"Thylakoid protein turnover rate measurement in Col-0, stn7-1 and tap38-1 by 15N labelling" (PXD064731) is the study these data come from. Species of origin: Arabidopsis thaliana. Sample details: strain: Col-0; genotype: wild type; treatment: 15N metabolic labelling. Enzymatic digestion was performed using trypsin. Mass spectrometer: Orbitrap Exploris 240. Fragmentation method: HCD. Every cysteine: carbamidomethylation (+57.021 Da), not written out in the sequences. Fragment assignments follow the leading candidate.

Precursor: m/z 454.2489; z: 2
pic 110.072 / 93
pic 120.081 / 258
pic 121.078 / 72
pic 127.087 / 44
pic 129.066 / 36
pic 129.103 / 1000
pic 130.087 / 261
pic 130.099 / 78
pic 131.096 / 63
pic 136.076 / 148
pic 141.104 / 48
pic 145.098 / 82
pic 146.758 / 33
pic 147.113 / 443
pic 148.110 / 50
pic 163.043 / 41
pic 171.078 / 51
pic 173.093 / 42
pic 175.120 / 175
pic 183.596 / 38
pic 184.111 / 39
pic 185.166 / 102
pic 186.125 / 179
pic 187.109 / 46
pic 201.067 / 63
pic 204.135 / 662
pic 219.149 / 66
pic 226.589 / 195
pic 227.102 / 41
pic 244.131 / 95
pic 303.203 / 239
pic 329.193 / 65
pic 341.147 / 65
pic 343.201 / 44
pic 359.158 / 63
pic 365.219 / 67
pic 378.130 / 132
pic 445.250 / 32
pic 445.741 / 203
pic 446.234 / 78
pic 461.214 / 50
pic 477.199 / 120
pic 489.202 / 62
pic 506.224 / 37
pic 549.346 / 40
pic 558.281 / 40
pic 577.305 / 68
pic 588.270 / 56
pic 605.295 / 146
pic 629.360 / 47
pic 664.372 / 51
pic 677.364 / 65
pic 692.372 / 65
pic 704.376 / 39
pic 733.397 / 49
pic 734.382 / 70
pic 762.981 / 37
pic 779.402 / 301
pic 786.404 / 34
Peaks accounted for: 120.081 is imm(F); 129.103 is y1-H2O; 130.087 is y1-NH3; 147.113 is y1; 186.125 is y2-H2O; 187.109 is y2-NH3; 204.135 is y2; 227.102 is b2-NH3; 244.131 is b2; 303.203 is y3; 341.147 is b3-H2O; 359.158 is b3; 378.130 is internal DDF; 445.250 is p-H2O²⁺; 445.741 is p-NH3²⁺; 477.199 is internal DDFV; 489.202 is b4-NH3; 506.224 is b4; 549.346 is y5; 577.305 is a5; 588.270 is b5-NH3; 605.295 is b5; 664.372 is y6; 779.402 is y7
Peptide call: KDDFVVGK
Confidence in the match: very high, 99%
Not ruled out: n/a
Formula: C41H66N10O13; Theoretical neutral mass: 906.4811 Da; Precursor error: +2.4 ppm; Intensity explained: 67%; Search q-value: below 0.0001; Neutral mass: 906.483 Da